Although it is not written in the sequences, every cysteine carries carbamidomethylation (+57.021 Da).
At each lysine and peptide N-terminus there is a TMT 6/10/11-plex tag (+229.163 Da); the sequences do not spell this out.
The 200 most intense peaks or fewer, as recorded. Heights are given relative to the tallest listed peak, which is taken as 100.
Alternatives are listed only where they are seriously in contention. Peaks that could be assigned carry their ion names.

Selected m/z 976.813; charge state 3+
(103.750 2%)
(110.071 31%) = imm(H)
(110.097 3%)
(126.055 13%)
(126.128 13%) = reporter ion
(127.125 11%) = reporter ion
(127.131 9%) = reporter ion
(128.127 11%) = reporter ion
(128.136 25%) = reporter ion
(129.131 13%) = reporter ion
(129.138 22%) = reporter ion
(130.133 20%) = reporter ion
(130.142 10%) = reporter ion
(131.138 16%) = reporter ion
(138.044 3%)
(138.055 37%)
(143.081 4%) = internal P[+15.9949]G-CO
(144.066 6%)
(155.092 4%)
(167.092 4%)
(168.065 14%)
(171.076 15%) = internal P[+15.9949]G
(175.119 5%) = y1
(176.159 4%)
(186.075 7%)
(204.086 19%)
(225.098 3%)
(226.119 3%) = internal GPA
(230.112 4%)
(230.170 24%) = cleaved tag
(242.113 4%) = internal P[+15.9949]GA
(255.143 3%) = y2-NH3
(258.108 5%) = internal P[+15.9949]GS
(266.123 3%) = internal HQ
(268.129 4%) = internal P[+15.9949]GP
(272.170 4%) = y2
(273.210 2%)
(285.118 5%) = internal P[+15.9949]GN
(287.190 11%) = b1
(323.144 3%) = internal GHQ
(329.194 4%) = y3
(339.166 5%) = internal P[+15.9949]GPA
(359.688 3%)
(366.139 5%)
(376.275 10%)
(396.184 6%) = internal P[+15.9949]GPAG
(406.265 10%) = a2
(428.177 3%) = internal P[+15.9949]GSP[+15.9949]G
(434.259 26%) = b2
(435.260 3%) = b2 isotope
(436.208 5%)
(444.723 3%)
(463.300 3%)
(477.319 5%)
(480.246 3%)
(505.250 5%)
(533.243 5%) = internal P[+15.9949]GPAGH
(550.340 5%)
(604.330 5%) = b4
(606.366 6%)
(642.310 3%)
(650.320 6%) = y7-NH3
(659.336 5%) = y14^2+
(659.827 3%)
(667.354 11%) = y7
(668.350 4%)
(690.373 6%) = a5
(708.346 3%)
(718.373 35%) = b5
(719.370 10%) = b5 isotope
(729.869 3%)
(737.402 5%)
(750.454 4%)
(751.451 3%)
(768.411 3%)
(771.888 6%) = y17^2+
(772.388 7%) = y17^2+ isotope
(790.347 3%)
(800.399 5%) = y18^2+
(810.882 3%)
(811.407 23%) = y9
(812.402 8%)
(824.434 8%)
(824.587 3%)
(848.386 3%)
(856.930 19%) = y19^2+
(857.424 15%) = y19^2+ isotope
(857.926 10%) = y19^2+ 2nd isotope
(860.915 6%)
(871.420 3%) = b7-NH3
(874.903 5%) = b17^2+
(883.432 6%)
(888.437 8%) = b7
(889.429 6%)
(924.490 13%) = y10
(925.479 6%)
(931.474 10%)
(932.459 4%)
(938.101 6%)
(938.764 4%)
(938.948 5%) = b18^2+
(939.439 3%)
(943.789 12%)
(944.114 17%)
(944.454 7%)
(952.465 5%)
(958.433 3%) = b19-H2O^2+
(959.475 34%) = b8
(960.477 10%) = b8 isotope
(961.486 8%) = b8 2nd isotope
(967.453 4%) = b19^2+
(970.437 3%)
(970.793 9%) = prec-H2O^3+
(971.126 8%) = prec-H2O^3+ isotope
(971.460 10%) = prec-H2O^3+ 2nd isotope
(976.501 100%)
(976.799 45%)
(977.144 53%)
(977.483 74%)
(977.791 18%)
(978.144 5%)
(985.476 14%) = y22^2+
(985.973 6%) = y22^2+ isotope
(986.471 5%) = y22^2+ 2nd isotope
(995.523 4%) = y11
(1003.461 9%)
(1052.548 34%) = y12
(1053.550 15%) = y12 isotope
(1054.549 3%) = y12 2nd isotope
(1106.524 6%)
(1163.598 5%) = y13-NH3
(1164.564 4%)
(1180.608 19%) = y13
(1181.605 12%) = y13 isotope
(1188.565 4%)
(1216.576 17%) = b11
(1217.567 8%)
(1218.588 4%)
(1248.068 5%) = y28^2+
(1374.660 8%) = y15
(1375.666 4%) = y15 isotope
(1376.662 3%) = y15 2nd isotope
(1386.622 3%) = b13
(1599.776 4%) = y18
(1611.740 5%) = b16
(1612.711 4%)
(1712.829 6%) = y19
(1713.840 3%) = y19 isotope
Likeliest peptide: GFP[+15.9949]GNP[+15.9949]GAP[+15.9949]GSP[+15.9949]GPAGHQGAIGSP[+15.9949]GPAGPR [likely, 70%]
Precursor neutral mass: 2927.417 Da

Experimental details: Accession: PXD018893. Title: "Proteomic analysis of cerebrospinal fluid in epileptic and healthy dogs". In terms of species, the sample is from Canis lupus familiaris. Digestion protease: trypsin. Instrument of acquisition: Q Exactive Plus.